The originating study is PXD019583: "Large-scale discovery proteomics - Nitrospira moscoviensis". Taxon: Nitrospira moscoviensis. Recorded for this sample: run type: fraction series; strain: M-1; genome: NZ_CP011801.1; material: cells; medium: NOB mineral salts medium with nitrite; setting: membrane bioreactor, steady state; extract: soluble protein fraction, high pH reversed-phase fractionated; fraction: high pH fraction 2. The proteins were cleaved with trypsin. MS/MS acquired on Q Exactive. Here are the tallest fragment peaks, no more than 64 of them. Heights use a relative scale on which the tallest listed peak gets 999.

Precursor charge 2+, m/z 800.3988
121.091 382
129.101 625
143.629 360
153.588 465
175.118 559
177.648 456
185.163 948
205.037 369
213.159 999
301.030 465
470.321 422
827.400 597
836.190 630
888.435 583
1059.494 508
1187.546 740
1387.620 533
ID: VLAEGANGPTTLDADR
How sure: 0.90
Close rivals: n/a
PTMs: none
Calculated monoisotopic mass: 1598.7900 Da
Backbone bonds with an ion: 5 of 15
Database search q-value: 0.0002
Source protein: Glutamate dehydrogenase (gdhA, A0A0K2G876)
Fragment annotation:
121.091 382 none
129.101 625 none
143.629 360 none
153.588 465 none
175.118 559 y1+
177.648 456 none
185.163 948 a2+
205.037 369 none
213.159 999 b2+
301.030 465 none
470.321 422 none
827.400 597 none
836.190 630 none
888.435 583 y8+
1059.494 508 y10+
1187.546 740 y12+
1387.620 533 y14+